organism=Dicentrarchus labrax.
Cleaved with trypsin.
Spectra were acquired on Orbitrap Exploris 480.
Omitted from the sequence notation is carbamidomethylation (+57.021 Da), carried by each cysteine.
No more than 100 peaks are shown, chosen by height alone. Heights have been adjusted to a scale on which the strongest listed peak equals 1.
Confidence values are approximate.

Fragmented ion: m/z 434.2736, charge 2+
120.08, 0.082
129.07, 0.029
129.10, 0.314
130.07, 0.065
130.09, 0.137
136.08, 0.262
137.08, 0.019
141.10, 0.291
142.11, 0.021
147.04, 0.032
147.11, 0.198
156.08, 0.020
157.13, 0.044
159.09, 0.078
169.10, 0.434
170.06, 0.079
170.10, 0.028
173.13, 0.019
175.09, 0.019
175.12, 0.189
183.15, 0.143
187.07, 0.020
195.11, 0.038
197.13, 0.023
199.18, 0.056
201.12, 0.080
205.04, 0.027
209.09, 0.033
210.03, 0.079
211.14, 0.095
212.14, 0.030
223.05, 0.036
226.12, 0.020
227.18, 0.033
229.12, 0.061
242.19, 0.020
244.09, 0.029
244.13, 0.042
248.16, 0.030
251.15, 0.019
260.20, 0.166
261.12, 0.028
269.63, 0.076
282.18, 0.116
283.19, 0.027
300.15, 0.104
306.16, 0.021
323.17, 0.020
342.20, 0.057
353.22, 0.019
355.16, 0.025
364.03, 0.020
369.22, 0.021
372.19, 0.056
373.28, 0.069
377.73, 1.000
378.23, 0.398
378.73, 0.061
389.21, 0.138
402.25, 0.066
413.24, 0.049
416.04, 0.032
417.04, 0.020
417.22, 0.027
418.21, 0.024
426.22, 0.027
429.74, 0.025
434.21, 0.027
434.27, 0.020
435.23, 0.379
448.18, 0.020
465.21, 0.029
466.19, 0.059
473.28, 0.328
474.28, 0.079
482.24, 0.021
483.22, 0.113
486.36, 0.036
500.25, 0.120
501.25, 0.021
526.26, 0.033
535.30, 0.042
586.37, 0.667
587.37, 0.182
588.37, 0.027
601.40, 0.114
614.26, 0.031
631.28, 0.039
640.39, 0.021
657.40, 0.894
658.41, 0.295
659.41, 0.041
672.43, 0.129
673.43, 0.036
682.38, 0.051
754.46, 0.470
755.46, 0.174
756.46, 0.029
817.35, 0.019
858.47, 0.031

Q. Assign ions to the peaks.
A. 175.12 [y1+ +R], 402.25 [y3+ +NL], 473.28 [y4+ +A], 586.37 [y5+ +L], 657.40 [y6+ +A], 754.46 [y7+ +P], 377.73 [y7++], 211.14 [b2+ +IP], 282.18 [b3+ +A], 369.22 [y7-NH3++], 183.15 [a2+], 434.27 [precursor++], 141.10 [PA-CO internal], 169.10 [PA internal], 353.22 [PALA internal], 142.11 [PA-CO internal 13C], 170.10 [PA internal 13C], 283.19 [b3+ 13C], 378.23 [y7++ 13C], 378.73 [y7++ 13C2], 474.28 [y4+ 13C], 587.37 [y5+ 13C], 588.37 [y5+ 13C2], 658.41 [y6+ 13C], 659.41 [y6+ 13C2], 755.46 [y7+ 13C], 756.46 [y7+ 13C2]

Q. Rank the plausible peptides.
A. IPALANLR (near certain, 99%)